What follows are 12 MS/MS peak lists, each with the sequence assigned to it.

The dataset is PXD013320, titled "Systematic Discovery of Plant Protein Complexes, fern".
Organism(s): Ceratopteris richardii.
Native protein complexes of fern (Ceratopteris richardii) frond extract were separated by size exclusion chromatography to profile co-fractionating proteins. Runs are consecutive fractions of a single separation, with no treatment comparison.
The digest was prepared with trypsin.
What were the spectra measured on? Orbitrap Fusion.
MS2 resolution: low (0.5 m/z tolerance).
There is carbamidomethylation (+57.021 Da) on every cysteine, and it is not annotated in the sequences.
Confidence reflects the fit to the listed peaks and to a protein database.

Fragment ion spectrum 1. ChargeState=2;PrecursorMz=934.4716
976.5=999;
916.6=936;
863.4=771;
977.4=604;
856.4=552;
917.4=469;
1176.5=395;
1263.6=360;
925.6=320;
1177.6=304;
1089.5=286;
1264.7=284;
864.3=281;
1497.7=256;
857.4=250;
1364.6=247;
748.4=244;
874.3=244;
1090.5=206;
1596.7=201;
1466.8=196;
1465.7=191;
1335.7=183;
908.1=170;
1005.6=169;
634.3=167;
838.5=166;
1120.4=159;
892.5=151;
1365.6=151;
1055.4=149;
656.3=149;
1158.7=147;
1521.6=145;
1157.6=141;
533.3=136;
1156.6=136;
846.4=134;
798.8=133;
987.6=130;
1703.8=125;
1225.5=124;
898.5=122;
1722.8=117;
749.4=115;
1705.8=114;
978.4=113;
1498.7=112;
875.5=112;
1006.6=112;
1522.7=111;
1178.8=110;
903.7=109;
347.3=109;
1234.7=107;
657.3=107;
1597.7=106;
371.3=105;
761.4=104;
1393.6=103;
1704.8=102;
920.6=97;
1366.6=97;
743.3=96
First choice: SALMTTSSILDNTGESIK (high)
Monoisotopic mass: 1866.9245 Da
Protein match: Subtilisin-like protease SBT1.7 (KP509_16G007400, A0A8T2SYH5)
Identified fragments:
347.3: y3
533.3: y5
634.3: y6
748.4: y7
749.4: y7+i
761.4: b8-H2O
798.8: y15^2
846.4: y8-NH3 or y16-H2O^2
863.4: y8
864.3: y8+i
874.3: b9-H2O
875.5: b9-H2O+i
892.5: b9
925.6: p-H2O^2
976.5: y9
977.4: y9+i
1005.6: b10
1006.6: b10+i
1089.5: y10
1090.5: y10+i
1120.4: b11
1176.5: y11
1177.6: y11+i
1234.7: b12
1263.6: y12
1264.7: y12+i
1335.7: b13
1364.6: y13
1365.6: y13+i
1465.7: y14
1466.8: y14+i
1521.6: b15
1522.7: b15+i
1596.7: y15
1597.7: y15+i
1703.8: b17-H2O

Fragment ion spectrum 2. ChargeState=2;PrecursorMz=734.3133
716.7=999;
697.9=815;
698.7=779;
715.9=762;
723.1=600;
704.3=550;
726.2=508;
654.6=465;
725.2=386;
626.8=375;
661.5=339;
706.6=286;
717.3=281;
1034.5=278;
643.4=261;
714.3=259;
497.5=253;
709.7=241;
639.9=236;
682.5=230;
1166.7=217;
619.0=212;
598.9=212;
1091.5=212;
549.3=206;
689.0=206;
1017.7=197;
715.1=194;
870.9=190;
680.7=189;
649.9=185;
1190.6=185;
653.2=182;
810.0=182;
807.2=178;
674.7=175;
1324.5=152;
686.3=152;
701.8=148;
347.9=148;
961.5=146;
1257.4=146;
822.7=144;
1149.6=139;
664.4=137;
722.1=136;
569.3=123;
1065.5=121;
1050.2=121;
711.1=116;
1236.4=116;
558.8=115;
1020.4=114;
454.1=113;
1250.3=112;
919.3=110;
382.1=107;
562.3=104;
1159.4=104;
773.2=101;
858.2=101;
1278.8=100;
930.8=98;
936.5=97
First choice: GSSSVDQEETGSER (fairly high)
Monoisotopic mass: 1466.6121 Da
Protein match: DEP domain-containing protein (KP509_23G010000, A0A8T2RXD3)
Identified fragments:
549.3: y5
619.0: y11^2
661.5: b7
725.2: p-H2O^2
726.2: p-NH3^2
773.2: b8-NH3
807.2: y7
919.3: b9
1020.4: b10
1149.6: y10
1236.4: y11

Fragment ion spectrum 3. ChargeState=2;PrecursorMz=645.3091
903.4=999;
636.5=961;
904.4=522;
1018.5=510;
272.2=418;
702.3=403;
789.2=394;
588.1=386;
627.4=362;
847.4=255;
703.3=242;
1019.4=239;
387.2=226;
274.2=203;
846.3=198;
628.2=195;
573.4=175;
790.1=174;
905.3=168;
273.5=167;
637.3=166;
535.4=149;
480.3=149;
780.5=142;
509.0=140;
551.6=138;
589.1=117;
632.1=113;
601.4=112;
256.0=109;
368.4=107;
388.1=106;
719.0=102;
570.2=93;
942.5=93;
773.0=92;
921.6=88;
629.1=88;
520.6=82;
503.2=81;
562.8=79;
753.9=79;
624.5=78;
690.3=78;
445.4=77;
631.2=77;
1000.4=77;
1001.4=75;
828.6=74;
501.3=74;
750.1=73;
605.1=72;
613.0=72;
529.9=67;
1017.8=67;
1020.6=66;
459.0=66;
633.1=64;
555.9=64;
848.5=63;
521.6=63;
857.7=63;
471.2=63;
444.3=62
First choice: DSAIGGSPFADPR (high)
Monoisotopic mass: 1288.6048 Da
Protein match: Pullulanase (KP509_33G061600, A0A8T2QRH3)
Identified fragments:
256.0: b3-H2O
272.2: y2
274.2: b3
387.2: y3 or b4
444.3: b5
501.3: b6
509.0: y10^2
570.2: b7-H2O
588.1: b7 or y12^2
605.1: y5
636.5: p-H2O^2
702.3: y6
703.3: y6+i
789.2: y7
790.1: y7+i
846.3: y8
903.4: y9
904.4: y9+i
1000.4: b11-H2O
1018.5: b11
1019.4: b11+i

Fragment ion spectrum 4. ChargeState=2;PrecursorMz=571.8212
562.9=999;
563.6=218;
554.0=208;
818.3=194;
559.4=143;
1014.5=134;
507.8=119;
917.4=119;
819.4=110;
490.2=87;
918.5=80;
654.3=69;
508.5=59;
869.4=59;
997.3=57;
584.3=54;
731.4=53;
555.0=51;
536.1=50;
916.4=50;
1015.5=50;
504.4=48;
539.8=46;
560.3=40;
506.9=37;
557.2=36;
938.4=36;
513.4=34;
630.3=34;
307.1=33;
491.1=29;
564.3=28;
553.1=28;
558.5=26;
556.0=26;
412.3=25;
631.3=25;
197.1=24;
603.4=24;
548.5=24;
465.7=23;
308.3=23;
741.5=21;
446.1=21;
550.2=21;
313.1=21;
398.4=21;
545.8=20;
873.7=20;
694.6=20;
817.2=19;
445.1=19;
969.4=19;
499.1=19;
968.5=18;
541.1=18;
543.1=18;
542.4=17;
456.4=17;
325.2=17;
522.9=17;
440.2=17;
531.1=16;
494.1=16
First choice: KPVSTAPGMVR (high)
Monoisotopic mass: 1141.6278 Da
Protein match: Alpha-1,4 glucan phosphorylase (KP509_11G073600, A0A8T2TR40)
Identified fragments:
307.1: b3-H2O
325.2: b3
412.3: b4
507.8: y10^2
513.4: b5
559.4: y5
560.3: y5+i
562.9: p-H2O^2
584.3: b6
630.3: y6
731.4: y7
818.3: y8
819.4: y8+i
869.4: b9
917.4: y9
918.5: y9+i
968.5: b10
1014.5: y10
1015.5: y10+i

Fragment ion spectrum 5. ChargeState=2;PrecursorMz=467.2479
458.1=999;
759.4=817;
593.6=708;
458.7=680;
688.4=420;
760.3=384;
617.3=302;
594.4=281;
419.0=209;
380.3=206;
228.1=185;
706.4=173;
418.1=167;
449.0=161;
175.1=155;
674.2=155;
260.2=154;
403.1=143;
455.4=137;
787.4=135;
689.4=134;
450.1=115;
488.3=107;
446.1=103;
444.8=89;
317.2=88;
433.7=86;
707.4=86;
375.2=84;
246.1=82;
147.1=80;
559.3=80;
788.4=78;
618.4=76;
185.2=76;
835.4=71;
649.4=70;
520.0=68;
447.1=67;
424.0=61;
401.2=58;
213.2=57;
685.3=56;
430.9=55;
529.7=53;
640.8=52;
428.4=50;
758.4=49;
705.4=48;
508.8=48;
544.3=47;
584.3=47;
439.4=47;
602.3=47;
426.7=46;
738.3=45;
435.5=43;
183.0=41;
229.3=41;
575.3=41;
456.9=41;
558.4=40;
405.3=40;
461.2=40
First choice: SSAAELDIK (high)
Monoisotopic mass: 932.4815 Da
Protein match: Stress-response A/B barrel domain-containing protein (KP509_17G078000, A0A8T2SXL4)
Identified fragments:
147.1: y1 or a2
175.1: b2
228.1: b3-H2O
246.1: b3
260.2: y2
317.2: b4
375.2: y3
380.3: y7^2
418.1: a5
446.1: b5
458.1: p-H2O^2
488.3: y4
559.3: b6
617.3: y5
618.4: y5+i
674.2: b7
688.4: y6
689.4: y6+i
759.4: y7
760.3: y7+i
787.4: b8
788.4: b8+i

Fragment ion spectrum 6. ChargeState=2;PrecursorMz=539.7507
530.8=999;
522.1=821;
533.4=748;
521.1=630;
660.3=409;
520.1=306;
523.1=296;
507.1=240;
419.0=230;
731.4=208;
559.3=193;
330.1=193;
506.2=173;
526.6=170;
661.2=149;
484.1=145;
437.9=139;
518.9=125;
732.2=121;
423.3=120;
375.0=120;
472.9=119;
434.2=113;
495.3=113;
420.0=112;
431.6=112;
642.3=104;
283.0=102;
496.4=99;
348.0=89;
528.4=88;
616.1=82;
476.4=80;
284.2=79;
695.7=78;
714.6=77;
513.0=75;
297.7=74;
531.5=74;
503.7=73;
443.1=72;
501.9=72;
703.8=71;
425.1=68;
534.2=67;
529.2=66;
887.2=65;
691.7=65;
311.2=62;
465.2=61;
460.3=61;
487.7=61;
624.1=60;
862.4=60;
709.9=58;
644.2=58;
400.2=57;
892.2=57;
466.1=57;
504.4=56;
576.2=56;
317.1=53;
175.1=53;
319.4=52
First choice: DTMATNQAAR (high)
Monoisotopic mass: 1077.4873 Da
Protein match: Lipoxygenase (KP509_07G087700, A0A8T2UK21)
Identified fragments:
175.1: y1
317.1: y3
348.0: b3
419.0: b4
431.6: y8^2
520.1: b5
530.8: p-H2O^2
559.3: y5
616.1: b6-H2O
642.3: y6-H2O
660.3: y6
661.2: y6+i
731.4: y7
732.2: y7+i
862.4: y8
887.2: b9-NH3

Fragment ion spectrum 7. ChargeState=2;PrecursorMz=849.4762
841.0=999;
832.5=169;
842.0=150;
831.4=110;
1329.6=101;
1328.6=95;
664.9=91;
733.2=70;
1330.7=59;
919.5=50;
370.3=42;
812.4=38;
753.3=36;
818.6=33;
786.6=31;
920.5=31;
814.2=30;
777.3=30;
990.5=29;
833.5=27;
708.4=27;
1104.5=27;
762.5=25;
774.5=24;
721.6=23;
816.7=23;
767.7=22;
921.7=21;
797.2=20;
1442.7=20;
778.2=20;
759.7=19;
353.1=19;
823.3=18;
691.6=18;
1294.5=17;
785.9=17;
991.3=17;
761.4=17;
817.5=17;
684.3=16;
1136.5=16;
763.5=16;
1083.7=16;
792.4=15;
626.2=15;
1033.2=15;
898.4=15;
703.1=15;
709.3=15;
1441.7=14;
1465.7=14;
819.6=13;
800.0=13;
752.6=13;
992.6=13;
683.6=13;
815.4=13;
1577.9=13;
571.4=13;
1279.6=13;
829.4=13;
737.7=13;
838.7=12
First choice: QKLPQLAGTSIEGVEK (fairly high)
Monoisotopic mass: 1696.9359 Da
Protein match: transketolase (KP509_07G039000, A0A8T2UDM8)
Identified fragments:
370.3: b3
664.9: y13^2
708.4: b6
709.3: b6+i
721.6: y14^2
762.5: b7-NH3
818.6: b8-H2O
819.6: b8-H2O+i
990.5: y10
991.3: y10+i
1328.6: y13

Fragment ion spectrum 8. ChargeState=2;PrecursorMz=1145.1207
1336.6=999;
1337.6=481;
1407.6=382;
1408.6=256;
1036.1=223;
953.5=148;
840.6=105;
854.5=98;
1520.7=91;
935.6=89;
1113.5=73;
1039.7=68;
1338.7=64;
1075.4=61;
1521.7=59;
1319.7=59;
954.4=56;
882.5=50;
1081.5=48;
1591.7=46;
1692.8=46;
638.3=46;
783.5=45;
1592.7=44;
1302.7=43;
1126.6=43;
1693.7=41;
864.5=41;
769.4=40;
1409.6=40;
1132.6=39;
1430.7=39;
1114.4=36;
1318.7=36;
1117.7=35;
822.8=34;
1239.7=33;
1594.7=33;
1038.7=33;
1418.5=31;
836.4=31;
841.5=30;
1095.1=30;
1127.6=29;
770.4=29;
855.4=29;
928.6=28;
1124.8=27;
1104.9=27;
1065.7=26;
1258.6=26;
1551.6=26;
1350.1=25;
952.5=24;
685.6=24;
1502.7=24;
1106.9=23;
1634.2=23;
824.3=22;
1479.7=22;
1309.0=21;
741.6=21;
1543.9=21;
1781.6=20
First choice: LVVGDITALAPGTGSLSVFTNEK (fairly high)
Monoisotopic mass: 2288.2264 Da
Protein match: Aminomethyltransferase (KP509_22G062500, A0A8T2S6V1)
Identified fragments:
638.3: y5
769.4: b8
824.3: y7
854.5: a9
864.5: b9-H2O
882.5: b9
935.6: b10-H2O
953.5: b10
954.4: b10+i
1081.5: y10
1239.7: y12
1318.7: y13-H2O
1336.6: y13
1337.6: y13+i
1407.6: y14
1408.6: y14+i
1502.7: y15-H2O
1520.7: y15
1521.7: y15+i
1591.7: y16
1592.7: y16+i
1692.8: y17
1693.7: y17+i

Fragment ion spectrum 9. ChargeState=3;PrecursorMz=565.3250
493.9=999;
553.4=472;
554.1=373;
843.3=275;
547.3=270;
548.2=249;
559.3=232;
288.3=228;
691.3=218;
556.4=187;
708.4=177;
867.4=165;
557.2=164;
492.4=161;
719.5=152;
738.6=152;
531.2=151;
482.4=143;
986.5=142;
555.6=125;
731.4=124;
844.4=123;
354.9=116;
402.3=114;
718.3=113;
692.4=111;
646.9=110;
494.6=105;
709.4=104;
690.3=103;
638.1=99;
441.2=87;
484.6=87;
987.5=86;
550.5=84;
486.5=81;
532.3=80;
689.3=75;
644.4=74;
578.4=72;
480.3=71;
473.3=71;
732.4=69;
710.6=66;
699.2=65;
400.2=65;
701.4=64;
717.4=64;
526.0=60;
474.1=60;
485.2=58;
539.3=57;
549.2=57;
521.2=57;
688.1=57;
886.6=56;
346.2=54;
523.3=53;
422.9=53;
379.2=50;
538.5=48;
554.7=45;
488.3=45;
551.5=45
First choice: QKLPQLPGTSIEGVAR (fairly high)
Monoisotopic mass: 1692.9523 Da
Protein match: transketolase (KP509_24G032100, A0A8T2RVS4)
Identified fragments:
354.9: b6^2
402.3: y4
482.4: b9^2
493.9: y10^2
531.2: y5
550.5: y11^2
559.3: p-H2O^3
578.4: b5-NH3
644.4: y6
646.9: b12^2
708.4: b6
709.4: b6+i
719.5: y14^2
731.4: y7
732.4: y7+i
986.5: y10
987.5: y10+i

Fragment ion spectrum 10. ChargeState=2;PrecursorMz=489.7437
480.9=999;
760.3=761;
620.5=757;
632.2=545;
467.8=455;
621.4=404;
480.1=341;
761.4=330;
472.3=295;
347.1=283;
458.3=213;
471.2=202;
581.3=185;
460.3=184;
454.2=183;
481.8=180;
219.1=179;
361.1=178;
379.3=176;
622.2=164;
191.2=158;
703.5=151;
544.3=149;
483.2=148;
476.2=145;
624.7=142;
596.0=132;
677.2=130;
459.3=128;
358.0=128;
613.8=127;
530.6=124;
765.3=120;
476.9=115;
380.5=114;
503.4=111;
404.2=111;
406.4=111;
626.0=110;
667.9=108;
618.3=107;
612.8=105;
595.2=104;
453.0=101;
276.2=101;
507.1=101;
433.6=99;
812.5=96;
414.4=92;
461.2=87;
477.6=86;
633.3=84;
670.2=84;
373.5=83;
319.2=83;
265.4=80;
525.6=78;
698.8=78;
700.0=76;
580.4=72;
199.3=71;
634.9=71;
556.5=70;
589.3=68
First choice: AFGAGVDWR (high)
Monoisotopic mass: 977.4719 Da
Protein match: leucine--tRNA ligase (KP509_37G003200, A0A8T2Q5K9)
Identified fragments:
191.2: a2
219.1: b2
276.2: b3
347.1: b4
361.1: y2
404.2: b5
476.2: y3
480.9: p-H2O^2
503.4: b6
618.3: b7
632.2: y5
633.3: y5+i
760.3: y7
761.4: y7+i

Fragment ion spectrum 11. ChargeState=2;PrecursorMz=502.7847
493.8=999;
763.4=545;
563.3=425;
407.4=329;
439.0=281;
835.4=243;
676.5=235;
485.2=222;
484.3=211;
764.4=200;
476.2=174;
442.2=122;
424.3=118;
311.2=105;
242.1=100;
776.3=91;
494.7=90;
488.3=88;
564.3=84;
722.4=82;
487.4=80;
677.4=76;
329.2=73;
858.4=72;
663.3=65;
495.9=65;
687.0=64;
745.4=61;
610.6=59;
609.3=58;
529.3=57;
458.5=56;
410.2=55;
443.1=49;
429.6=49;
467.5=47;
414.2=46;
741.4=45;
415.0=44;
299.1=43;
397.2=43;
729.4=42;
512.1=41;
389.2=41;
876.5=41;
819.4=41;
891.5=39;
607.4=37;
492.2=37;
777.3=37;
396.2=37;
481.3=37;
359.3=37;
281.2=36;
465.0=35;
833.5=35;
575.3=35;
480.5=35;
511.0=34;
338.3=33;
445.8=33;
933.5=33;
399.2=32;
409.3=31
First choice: AGLSLSSIEK (high)
Monoisotopic mass: 1003.5550 Da
Protein match: Uncharacterized protein (KP509_34G020000, A0A8T2QJD7)
Identified fragments:
242.1: b3
311.2: b4-H2O
329.2: b4
389.2: y3
414.2: a5
424.3: b5-H2O
439.0: y8^2
442.2: b5
443.1: b5+i
476.2: y4
493.8: p-H2O^2
529.3: b6
563.3: y5
564.3: y5+i
676.5: y6
677.4: y6+i
729.4: b8
745.4: y7-H2O
763.4: y7
764.4: y7+i
858.4: b9
876.5: y8
933.5: y9

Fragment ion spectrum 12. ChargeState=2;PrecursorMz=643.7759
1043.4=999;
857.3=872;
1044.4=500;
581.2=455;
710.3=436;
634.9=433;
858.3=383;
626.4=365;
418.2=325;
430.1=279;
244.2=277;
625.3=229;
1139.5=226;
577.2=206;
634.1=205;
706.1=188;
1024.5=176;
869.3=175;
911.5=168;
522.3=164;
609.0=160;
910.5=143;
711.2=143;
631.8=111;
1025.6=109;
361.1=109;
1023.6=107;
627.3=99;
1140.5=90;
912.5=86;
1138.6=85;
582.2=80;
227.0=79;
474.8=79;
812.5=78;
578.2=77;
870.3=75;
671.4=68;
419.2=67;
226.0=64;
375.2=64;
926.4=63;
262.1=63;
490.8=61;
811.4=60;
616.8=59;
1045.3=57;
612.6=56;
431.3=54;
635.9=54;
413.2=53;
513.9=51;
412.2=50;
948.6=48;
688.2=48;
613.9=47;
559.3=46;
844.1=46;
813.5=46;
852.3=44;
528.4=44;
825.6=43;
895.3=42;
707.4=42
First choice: DQWFEYGGER (high)
Monoisotopic mass: 1285.5364 Da
Protein match: Phosphoadenosine phosphosulphate reductase domain-containing protein (KP509_13G069400, A0A8T2TIT6)
Identified fragments:
226.0: b2-H2O
227.0: b2-NH3
244.2: b2
361.1: y3
412.2: b3-H2O
413.2: b3-NH3
418.2: y4
419.2: y4+i
430.1: b3
431.3: b3+i
522.3: y8^2
559.3: b4-H2O
577.2: b4
578.2: b4+i
581.2: y5
582.2: y5+i
634.9: p-H2O^2
688.2: b5-H2O
706.1: b5
710.3: y6
711.2: y6+i
852.3: b6-NH3
857.3: y7
858.3: y7+i
869.3: b6
870.3: b6+i
926.4: b7
1043.4: y8
1044.4: y8+i